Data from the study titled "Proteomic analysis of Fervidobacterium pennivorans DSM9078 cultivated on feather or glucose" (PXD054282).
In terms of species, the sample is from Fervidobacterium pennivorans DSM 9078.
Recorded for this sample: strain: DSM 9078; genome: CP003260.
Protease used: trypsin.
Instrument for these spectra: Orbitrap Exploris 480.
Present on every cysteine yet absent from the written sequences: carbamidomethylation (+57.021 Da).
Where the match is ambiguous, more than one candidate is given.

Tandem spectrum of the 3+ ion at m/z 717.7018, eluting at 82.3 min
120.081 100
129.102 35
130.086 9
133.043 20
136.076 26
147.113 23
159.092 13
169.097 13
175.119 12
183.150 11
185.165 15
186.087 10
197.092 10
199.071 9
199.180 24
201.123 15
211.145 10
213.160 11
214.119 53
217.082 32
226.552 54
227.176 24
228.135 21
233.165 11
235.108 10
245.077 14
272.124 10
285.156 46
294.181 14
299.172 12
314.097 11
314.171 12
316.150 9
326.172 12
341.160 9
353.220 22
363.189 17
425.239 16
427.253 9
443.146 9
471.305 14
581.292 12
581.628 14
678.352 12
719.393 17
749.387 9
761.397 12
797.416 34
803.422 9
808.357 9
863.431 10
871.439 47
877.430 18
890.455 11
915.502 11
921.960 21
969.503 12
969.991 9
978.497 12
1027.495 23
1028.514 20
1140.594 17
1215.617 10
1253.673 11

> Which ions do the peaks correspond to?
147.113 y1 +K; 363.189 y3 +SE; 761.397 y7; 890.455 y8 +E; 1027.495 y9 +H; 1140.594 y10 +L; 1253.673 y11 +I; 797.416 y14 2+ +PGW; 877.430 y15 2+ +C; 969.503 y17 2+ +AI; 214.119 b2 +VN; 285.156 b3 +A; 129.102 y1-H2O; 130.086 y1-NH3; 197.092 b2-NH3; 299.172 internal NAI; 341.160 internal PGW; 133.043 imm. C(cam); 159.092 imm. W

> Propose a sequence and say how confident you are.
VNAICPGWILHEGEVISEK
Estimated confidence: near certain

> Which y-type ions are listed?
y1, y3, y7, y8, y9, y10, y11, y14, y15 and y17.

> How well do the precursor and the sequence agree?
Expected m/z 717.7016; deviation +0.3 ppm.

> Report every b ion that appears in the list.
b2 and b3.

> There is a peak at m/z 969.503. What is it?
Peak m/z 969.503 -> y17 2+: the last 17 residues (AICPGWILHEGEVISEK), charge 2+.